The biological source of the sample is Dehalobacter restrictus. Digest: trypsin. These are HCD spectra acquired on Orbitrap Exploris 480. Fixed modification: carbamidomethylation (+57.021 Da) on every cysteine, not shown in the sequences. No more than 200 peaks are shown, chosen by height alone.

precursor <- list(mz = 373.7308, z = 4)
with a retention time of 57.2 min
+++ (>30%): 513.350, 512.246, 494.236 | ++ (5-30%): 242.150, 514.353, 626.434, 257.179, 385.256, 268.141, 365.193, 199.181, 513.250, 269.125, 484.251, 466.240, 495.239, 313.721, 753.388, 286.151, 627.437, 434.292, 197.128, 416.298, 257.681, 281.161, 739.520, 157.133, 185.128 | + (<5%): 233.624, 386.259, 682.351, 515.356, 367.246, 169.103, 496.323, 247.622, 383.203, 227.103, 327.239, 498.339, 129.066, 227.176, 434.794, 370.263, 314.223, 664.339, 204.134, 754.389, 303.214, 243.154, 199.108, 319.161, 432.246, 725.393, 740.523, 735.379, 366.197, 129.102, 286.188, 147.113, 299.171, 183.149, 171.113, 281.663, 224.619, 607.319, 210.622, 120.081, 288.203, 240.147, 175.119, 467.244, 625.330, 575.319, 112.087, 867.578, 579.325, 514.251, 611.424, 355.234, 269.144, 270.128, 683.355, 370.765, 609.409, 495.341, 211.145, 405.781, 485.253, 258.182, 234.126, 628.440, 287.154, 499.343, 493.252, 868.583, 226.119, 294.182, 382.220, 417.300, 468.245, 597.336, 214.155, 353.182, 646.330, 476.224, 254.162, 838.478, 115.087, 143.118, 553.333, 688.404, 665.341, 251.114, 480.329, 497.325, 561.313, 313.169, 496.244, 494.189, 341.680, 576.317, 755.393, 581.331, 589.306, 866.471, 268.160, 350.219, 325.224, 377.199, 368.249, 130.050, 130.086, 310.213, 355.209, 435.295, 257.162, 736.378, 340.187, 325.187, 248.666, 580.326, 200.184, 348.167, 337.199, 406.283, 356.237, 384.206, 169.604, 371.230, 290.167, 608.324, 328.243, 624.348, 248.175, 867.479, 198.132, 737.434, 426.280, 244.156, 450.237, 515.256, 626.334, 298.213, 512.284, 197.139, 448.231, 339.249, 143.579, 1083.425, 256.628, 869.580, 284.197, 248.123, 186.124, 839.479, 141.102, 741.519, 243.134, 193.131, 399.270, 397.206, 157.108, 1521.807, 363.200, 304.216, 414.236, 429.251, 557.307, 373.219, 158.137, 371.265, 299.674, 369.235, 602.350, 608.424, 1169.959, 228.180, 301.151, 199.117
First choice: ERPELGALLPIRK - 0.99
Molecular formula: C67H118N20O18; Calculated mass: 1490.8933 Da; Precursor mass error: +0.5 ppm; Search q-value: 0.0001; Protein: 3-isopropylmalate dehydrogenase (leuB, A0A857DKW9); Location: 85-97; Measured neutral mass: 1490.894 Da; Order not shown by the fragments: E1-R2
Peak assignments:
imm(R-NH3) 112.087
int. GA 129.066
y1-H2O+ 129.102
y1-NH3+ 130.086
int. LG-CO 143.118
b2++ 143.579
y1+ 147.113
int. AL-CO 157.133
int. AL-CO 13C 158.137
int. LG 171.113
int. LP-CO 183.149
int. AL 185.128
int. PE-CO 199.108
int. LL-CO 199.181
int. LL-CO 13C 200.184
int. LP 211.145
int. PE 227.103
int. LL 227.176
int. LL 13C 228.180
int. LGA 242.150
int. EL 243.134
int. LGA 13C 243.154
int. LGA 13C2 244.156
b4-H2O++ 247.622
b4-H2O++ 13C 248.123
y4-NH3++ 248.666
int. RP 254.162
b4++ 256.628
y4++ 257.179
y4++ 13C 257.681
y4++ 13C2 258.182
b2-H2O+ 268.141
b2-NH3+ 269.125
b2-H2O+ 13C 269.144
b2-NH3+ 13C 270.128
b2+ 286.151
y2-NH3+ 286.188
b2+ 13C 287.154
int. ALL 298.213
y2+ 303.214
y2+ 13C 304.216
b5++ 313.169
y5++ 313.721
y5++ 13C 314.223
int. PEL 340.187
b6++ 341.680
a3+ 355.209
int. LGAL 355.234
int. LGAL 13C 356.237
b3-H2O+ 365.193
b3-H2O+ 13C 366.197
int. PIR 367.246
int. PIR 13C 368.249
y6++ 370.263
y6++ 13C 370.765
y6++ 13C2 371.265
b7++ 377.199
b3+ 383.203
b3+ 13C 384.206
int. PELG 397.206
y3-NH3+ 399.270
y7++ 405.781
y7++ 13C 406.283
y3+ 416.298
y3+ 13C 417.300
y8++ 434.292
y8++ 13C 434.794
y8++ 13C2 435.295
int. PELGA 468.245
int. LPIR 480.329
a4+ 484.251
a4+ 13C 485.253
b4-H2O+ 494.236
b4-H2O+ 13C 495.239
y4-H2O+ 495.341
b4-H2O+ 13C2 496.244
y4-NH3+ 496.323
y4-NH3+ 13C 497.325
b4+ 512.246
b4+ 13C 513.250
y4+ 513.350
b4+ 13C2 514.251
y4+ 13C 514.353
b4+ 13C3 515.256
y4+ 13C2 515.356
int. PELGAL 581.331
a5+ 597.336
b5-H2O+ 607.319
b5-H2O+ 13C 608.324
y5-NH3+ 609.409
b5+ 625.330
b5+ 13C 626.334
y5+ 626.434
y5+ 13C 627.437
y5+ 13C2 628.440
b6-H2O+ 664.339
b6-H2O+ 13C 665.341
b6+ 682.351
b6+ 13C 683.355
a7+ 725.393
b7-H2O+ 735.379
b7-H2O+ 13C 736.378
y6+ 739.520
y6+ 13C 740.523
b7+ 753.388
b7+ 13C 754.389
b7+ 13C2 755.393
a8+ 838.478
a8+ 13C 839.479
b8+ 866.471
b8+ 13C 867.479
y8+ 867.578
y8+ 13C 868.583
y8+ 13C2 869.580